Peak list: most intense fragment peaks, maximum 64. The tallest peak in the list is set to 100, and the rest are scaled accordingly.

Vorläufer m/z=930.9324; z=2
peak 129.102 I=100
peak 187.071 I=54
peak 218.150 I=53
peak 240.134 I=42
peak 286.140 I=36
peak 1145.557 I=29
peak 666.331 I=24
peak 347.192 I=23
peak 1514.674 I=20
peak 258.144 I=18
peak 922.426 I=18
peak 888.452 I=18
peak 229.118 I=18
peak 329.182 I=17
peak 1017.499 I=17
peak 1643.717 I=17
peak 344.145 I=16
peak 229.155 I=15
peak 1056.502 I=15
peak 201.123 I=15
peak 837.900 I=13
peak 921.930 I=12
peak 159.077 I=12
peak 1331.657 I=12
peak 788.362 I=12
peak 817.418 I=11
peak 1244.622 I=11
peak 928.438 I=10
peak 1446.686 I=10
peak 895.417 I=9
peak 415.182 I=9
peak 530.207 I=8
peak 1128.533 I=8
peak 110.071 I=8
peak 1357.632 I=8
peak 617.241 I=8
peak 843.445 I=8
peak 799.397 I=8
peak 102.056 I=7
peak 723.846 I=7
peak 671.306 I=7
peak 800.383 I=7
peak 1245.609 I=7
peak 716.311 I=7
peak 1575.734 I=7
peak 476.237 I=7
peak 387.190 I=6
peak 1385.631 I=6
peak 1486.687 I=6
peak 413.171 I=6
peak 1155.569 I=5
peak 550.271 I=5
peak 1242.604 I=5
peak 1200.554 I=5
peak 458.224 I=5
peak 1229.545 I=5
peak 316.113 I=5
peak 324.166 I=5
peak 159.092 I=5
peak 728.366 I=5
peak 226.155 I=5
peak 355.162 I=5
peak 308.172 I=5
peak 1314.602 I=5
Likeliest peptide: GEVEDSVQEARNAEEKA
Estimated confidence: firm
PTMs: none | Calculated mass: 1859.8497 Da | Explained intensity: 69% | Cleavages seen: 14 of 16
Matched peaks:
m/z 102.056: immonium E
m/z 159.077: a2
m/z 187.071: b2
m/z 201.123: y2-NH3
m/z 218.150: y2
m/z 229.118: EV internal
m/z 258.144: a3
m/z 286.140: b3
m/z 329.182: y3-H2O
m/z 344.145: VED internal
m/z 347.192: y3
m/z 387.190: a4
m/z 415.182: b4
m/z 458.224: y4-H2O
m/z 476.237: y4
m/z 530.207: b5
m/z 617.241: b6
m/z 666.331: y12^2
m/z 716.311: b7
m/z 723.846: y13^2
m/z 788.362: y14^2
m/z 799.397: y7-H2O
m/z 800.383: y7-NH3
m/z 817.418: y7
m/z 837.900: y15^2
m/z 888.452: y8
m/z 921.930: parent-H2O^2
m/z 922.426: parent-NH3^2
m/z 1017.499: y9
m/z 1128.533: y10-NH3
m/z 1145.557: y10
m/z 1200.554: b11
m/z 1244.622: y11
m/z 1314.602: b12
m/z 1331.657: y12
m/z 1357.632: a13
m/z 1385.631: b13
m/z 1446.686: y13
m/z 1486.687: a14
m/z 1514.674: b14
m/z 1575.734: y14
m/z 1643.717: b15

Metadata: The sample is from Siniperca chuatsi. Experimental condition: material: fermented fish (Chouguiyu); treatment: spontaneous fermentation; time: 8 days fermentation; extract: peptide extract (0.01 M HCl, ethanol deproteinised). Measurement was carried out with no protease digestion. The spectra come from Q Exactive HF, and fragmentation was by HCD.